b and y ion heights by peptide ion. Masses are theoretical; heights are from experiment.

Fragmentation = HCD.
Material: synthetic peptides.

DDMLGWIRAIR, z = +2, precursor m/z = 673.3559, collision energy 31
558.329, 100 <y9^2>
615.842, 59 <y10^2>
175.119, 24 <y1>
362.102, 14 <b3>
1171.593, 9 <b10>
231.061, 7 <b2>
359.240, 5 <y3>
436.267, 4 <y7^2>
1058.509, 4 <b9>
288.203, 3 <y2>
871.526, 3 <y7>
492.809, 2 <y8^2>
407.756, 1 <y6^2>
475.186, 1 <b4>
984.610, 1 <y8>
987.472, 1 <b8>

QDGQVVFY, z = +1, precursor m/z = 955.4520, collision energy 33
301.114, 100 <b3>
429.173, 72 <b4>
528.241, 40 <b5>
244.093, 21 <b2>
329.150, 14 <y2>
627.310, 12 <b6>
182.081, 4 <y1>

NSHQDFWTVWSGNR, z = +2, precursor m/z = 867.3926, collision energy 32
1267.585, 100 <y10>
1395.644, 82 <y11>
819.411, 73 <y7>
766.855, 68 <y12^2>
1005.490, 67 <y8>
619.295, 66 <y5>
1152.558, 66 <y9>
339.141, 42 <b3>
433.215, 39 <y4>
718.363, 35 <y6>
467.200, 25 <b4>
582.227, 25 <b5>
729.295, 23 <b6>
175.119, 14 <y1>
346.183, 14 <y3>
915.374, 9 <b7>
810.371, 8 <y13^2>
1115.490, 6 <b9>
1016.422, 5 <b8>
1532.703, 5 <y12>
289.162, 3 <y2>
1301.570, 2 <b10>
202.082, 1 <b2>

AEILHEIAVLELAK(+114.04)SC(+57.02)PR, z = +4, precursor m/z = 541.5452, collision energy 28
655.031, 100 <y16^3>
519.234, 92 <y4>
201.087, 66 <b2>
832.409, 66 <y6>
761.372, 56 <y5>
473.250, 45 <y7^2>
877.478, 40 <b8>
617.337, 38 <y15^3>
594.314, 34 <y9^2>
416.708, 32 <y6^2>
976.546, 29 <b9>
272.172, 28 <y2>
945.493, 26 <y7>
698.045, 25 <y17^3>
432.202, 23 <y3>
381.190, 22 <y5^2>
537.772, 22 <y8^2>
579.642, 22 <y14^3>
679.366, 20 <y11^2>
806.441, 18 <b7>
693.357, 16 <b6>
1074.536, 15 <y8>
643.848, 13 <y10^2>
868.959, 13 <y14^2>
314.171, 10 <b3>
439.243, 10 <b8^2>
545.319, 10 <b10^2>
564.314, 8 <b5>
488.777, 7 <b9^2>
800.430, 7 <y13^2>
946.501, 7 <b16^2>
175.119, 6 <y1>
1187.620, 6 <y9>
403.724, 5 <b7^2>
609.840, 5 <b11^2>
1089.630, 5 <b10>
396.545, 4 <y9^3>
347.182, 3 <b6^2>

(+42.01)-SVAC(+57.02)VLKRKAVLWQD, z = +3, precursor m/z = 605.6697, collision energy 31
777.453, 100 <b13^2>
684.413, 54 <b12^2>
793.945, 39 <y13^2>
627.871, 29 <b11^2>
134.045, 21 <y1>
262.103, 19 <y2>
300.155, 19 <b3>
841.482, 18 <b14^2>
758.427, 16 <y12^2>
229.118, 15 <b2>
843.480, 9 <y14^2>
628.877, 8 <y10^2>
448.183, 5 <y3>
460.186, 4 <b4>
559.254, 4 <b5>
678.411, 4 <y11^2>
1254.735, 4 <b11>
572.335, 3 <y9^2>
578.337, 3 <b10^2>
542.818, 2 <b9^2>
956.535, 2 <b8>

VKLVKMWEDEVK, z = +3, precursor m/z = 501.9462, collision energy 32
147.113, 100 <y1>
936.413, 97 <y7>
532.758, 93 <y8^2>
638.834, 81 <y10^2>
805.373, 75 <y6>
246.181, 73 <y2>
1064.508, 60 <y8>
702.881, 58 <y11^2>
228.171, 49 <b2>
619.293, 44 <y5>
582.292, 35 <y9^2>
341.255, 32 <b3>
490.251, 27 <y4>
375.224, 25 <y3>
1163.577, 15 <y9>

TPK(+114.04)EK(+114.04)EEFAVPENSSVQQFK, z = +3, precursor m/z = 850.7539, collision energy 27
1163.569, 100 <y10>
582.288, 72 <y10^2>
694.346, 42 <b10^2>
644.812, 34 <b9^2>
1387.685, 22 <b10>
937.474, 15 <y8>
609.293, 8 <b8^2>
631.822, 7 <y11^2>
1288.617, 6 <b9>
550.298, 5 <y4>
823.431, 5 <y7>
1066.516, 5 <y9>
1262.638, 5 <y11>
199.108, 4 <b2>
736.399, 4 <y6>
441.246, 3 <b3>
570.288, 3 <b4>
649.367, 3 <y5>
1070.511, 3 <b7>
1217.580, 3 <b8>
294.181, 2 <y2>
742.873, 2 <b11^2>
812.426, 2 <b5>
941.469, 2 <b6>
1333.675, 2 <y12>
535.759, 1 <b7^2>